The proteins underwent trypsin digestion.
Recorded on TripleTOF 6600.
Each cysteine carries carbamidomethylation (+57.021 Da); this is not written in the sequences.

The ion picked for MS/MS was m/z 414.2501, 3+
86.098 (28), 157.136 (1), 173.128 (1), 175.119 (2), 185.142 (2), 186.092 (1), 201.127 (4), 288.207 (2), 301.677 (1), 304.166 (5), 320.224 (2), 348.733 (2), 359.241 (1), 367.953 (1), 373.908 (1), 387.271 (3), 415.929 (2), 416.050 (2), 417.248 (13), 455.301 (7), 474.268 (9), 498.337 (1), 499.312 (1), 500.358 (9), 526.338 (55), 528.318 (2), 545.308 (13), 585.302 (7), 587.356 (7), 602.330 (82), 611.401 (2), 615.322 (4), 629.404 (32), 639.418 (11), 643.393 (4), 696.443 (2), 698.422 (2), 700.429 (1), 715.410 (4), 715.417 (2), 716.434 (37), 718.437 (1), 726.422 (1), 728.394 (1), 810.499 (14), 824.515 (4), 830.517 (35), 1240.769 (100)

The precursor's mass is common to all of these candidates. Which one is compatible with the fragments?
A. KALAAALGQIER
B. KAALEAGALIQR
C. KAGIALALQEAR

A (KALAAALGQIER). Matching the b and y ions to the spectrum gives 11 for A, 1 for B and 1 for C.

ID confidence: 99%
Marked peaks: 86.098: imm(L/I), 175.119: y1, 304.166: y2, 417.248: y3, 455.301: b5, 526.338: b6, 545.308: y4, 585.302: y5-NH3, 602.330: y5, 639.418: b7, 696.443: b8, 715.410: y6, 824.515: b9